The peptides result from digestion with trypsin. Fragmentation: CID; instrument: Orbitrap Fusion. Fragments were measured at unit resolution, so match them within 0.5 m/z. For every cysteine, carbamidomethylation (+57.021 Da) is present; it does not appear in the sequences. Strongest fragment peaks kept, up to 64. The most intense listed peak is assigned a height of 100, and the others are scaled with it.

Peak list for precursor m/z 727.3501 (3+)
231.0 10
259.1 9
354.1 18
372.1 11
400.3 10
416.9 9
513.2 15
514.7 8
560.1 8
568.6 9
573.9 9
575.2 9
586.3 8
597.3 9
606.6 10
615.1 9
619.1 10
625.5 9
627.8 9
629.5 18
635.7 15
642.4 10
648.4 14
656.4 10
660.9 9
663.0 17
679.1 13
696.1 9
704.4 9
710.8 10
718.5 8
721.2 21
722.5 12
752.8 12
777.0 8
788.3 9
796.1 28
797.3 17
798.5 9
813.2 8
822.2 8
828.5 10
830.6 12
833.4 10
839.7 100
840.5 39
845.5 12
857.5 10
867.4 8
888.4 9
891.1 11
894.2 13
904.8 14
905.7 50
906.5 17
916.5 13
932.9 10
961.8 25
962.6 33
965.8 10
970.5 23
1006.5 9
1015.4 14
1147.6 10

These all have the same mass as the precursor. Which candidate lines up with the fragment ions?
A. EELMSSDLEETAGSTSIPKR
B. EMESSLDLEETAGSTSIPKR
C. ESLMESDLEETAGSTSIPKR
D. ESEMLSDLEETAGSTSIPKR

Answer: A

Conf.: very strong
Assigned peaks: 231.0 = a2, 259.1 = b2, 354.1 = b3-18, 372.1 = b3, 400.3 = y3, 513.2 = y4, 573.9 = y11^2, 752.8 = y14^2, 788.3 = y7, 796.1 = y15^2, 839.7 = y16^2, 845.5 = y8, 891.1 = b17^2, 916.5 = y9, 961.8 = y18^2